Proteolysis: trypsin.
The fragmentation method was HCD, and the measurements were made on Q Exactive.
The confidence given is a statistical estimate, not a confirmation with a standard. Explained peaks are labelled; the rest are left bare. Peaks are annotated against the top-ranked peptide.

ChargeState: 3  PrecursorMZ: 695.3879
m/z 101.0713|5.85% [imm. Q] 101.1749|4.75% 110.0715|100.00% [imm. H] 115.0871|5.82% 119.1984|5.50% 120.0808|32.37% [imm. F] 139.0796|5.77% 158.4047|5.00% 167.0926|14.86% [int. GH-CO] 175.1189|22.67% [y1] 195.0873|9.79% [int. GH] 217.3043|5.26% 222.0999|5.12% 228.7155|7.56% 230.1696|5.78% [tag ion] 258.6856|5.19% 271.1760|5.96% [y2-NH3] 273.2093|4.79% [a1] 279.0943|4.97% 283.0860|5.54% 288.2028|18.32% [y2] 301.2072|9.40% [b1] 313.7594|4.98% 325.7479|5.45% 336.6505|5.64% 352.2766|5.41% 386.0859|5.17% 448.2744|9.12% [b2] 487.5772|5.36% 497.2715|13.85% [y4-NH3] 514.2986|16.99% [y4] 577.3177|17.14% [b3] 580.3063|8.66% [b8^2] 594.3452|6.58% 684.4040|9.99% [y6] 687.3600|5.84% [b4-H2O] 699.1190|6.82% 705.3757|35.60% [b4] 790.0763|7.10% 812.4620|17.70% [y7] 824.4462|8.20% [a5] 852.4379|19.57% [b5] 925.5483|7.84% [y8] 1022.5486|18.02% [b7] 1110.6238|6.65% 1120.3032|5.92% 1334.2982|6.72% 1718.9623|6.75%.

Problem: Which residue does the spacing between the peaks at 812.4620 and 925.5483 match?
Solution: Gap: 113.0863 | Match: leucine or isoleucine (L/I) | Residue mass: 113.0841

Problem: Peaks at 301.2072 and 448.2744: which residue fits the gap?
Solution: Observed 147.0672, residue mass 147.0684, matched to phenylalanine (F).

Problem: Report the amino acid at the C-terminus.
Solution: R, arginine.

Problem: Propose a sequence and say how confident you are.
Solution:
* [TMT6plex]-AFEQFLGHLQAVPELR [99%]

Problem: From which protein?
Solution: Sorting nexin family member 21 (SNX21, G1U0C1), residues 440 to 455.

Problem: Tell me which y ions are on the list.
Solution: y1, y2, y4, y6, y7 and y8.

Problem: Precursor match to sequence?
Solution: We calculate m/z 695.3879, so the error is +0.1 ppm.

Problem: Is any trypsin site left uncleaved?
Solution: There are none.